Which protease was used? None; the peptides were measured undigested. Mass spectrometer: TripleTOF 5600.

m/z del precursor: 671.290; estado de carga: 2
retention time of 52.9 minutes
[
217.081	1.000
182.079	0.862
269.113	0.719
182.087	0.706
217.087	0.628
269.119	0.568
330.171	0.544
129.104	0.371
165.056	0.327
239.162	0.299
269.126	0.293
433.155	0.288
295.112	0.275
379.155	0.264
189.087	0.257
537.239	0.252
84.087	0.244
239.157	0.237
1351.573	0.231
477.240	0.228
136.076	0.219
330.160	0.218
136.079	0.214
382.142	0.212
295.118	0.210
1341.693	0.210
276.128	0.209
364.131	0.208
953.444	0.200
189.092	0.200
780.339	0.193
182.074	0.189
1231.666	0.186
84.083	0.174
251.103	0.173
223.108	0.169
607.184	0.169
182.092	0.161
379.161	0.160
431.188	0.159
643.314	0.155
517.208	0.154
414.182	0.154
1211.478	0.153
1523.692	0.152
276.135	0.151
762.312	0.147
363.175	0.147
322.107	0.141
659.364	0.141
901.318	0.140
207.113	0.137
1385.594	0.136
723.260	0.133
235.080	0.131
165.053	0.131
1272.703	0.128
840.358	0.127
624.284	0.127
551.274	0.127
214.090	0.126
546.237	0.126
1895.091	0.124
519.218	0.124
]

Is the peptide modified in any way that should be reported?
Yes, record oxidation on M5.

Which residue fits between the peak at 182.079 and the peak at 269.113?
Difference 87.034, in line with serine (S) (residue mass 87.032).

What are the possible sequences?
- SELFM(ox)SSFQSY | 0.99

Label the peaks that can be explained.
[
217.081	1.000 b(2)
182.079	0.862 y(1)
269.113	0.719 y(2)
182.087	0.706 ?
217.087	0.628 ?
269.119	0.568 ?
330.171	0.544 b(3)
129.104	0.371 ?
165.056	0.327 ?
239.162	0.299 ?
269.126	0.293 ?
433.155	0.288 ?
295.112	0.275 ?
379.155	0.264 ?
189.087	0.257 a(2)
537.239	0.252 internal ELFM(ox)
84.087	0.244 ?
239.157	0.237 ?
1351.573	0.231 ?
477.240	0.228 b(4)
136.076	0.219 imm(Y)
330.160	0.218 ?
136.079	0.214 ?
382.142	0.212 internal FM(ox)S
295.118	0.210 ?
1341.693	0.210 ?
276.128	0.209 ?
364.131	0.208 internal FM(ox)S-H2O
953.444	0.200 ?
189.092	0.200 ?
780.339	0.193 ?
182.074	0.189 ?
1231.666	0.186 ?
84.083	0.174 ?
251.103	0.173 y(2)-H2O
223.108	0.169 ?
607.184	0.169 ?
182.092	0.161 ?
379.161	0.160 y(3)-H2O
431.188	0.159 ?
643.314	0.155 ?
517.208	0.154 ?
414.182	0.154 ?
1211.478	0.153 ?
1523.692	0.152 ?
276.135	0.151 ?
762.312	0.147 ?
363.175	0.147 ?
322.107	0.141 internal M(ox)SS
659.364	0.141 ?
901.318	0.140 ?
207.113	0.137 ?
1385.594	0.136 ?
723.260	0.133 ?
235.080	0.131 ?
165.053	0.131 ?
1272.703	0.128 ?
840.358	0.127 ?
624.284	0.127 ?
551.274	0.127 ?
214.090	0.126 ?
546.237	0.126 ?
1895.091	0.124 ?
519.218	0.124 ?
]

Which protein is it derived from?
Interleukin-32 (IL32, P24001), residues 202 to 212.

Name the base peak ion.
m/z 217.081: b(2), the first 2 residues (SE), charge 1+.

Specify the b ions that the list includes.
b2, b3 and b4.